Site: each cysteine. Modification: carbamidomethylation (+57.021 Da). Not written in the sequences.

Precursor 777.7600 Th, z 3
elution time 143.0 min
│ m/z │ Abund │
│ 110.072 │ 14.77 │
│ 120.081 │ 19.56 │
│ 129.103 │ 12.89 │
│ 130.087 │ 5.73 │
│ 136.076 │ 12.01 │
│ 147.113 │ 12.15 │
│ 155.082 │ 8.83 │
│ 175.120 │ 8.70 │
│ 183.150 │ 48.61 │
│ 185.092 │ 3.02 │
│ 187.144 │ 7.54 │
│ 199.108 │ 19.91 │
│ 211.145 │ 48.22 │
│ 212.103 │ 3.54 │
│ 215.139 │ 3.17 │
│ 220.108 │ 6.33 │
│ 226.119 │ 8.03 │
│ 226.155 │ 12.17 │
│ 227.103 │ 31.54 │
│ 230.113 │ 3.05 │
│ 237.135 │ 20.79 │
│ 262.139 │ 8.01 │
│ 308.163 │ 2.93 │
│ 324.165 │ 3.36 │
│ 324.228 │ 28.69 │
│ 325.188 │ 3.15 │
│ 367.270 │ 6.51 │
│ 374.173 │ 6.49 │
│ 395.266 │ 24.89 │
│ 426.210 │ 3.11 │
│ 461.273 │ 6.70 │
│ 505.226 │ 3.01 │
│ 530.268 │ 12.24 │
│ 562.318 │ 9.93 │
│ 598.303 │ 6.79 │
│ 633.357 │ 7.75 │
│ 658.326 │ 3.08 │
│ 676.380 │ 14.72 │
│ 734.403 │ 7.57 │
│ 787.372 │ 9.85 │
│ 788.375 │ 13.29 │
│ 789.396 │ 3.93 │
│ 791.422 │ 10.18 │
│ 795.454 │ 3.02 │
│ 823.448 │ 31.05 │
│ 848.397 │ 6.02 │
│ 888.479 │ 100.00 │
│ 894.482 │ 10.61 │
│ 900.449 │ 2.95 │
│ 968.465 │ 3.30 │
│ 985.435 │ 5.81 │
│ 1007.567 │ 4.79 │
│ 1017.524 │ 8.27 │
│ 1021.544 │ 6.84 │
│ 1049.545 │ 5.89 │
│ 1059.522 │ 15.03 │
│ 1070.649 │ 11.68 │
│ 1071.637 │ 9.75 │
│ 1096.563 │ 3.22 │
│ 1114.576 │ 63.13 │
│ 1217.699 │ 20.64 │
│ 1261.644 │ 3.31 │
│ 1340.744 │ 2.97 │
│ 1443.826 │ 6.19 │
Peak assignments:
888.479  y10
1114.576  y12
183.150  a2
211.145  b2
227.103  internal PE
324.228  b3
395.266  b4
1217.699  b12
199.108  internal PE-CO
120.081  immonium F
129.103  y1-H2O
226.155  internal PK
147.113  y1
791.422  y9
562.318  y6
155.082  internal GP
1017.524  y11
226.119  internal PQ
633.357  y7
734.403  y8
598.303  internal PQGPAF
461.273  y5
367.270  a4
374.173  internal FPE
130.087  y1-NH3
212.103  internal GTA-H2O
1261.644  y13
1096.563  y12-H2O
658.326  y14-NH3²⁺
230.113  internal GTA
Candidates:
#1 PLLAPKPQGPAFPEPGTATGSGIK 99%
Formula: C107H171N27O31
Monoisotopic mass: 2330.2634 Da
Precursor mass error: -2.3 ppm
Bond coverage: 13 of 23
Protein match: Docking protein 1 (DOK1, Q99704)
Taxon: Homo sapiens

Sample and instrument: Sample: Homo sapiens. Sample conditions: strain: HEK293T; material: cells; method: Q Exactive, data-dependent MS/MS. Protein cleavage by trypsin. For these spectra the fragmentation method was HCD.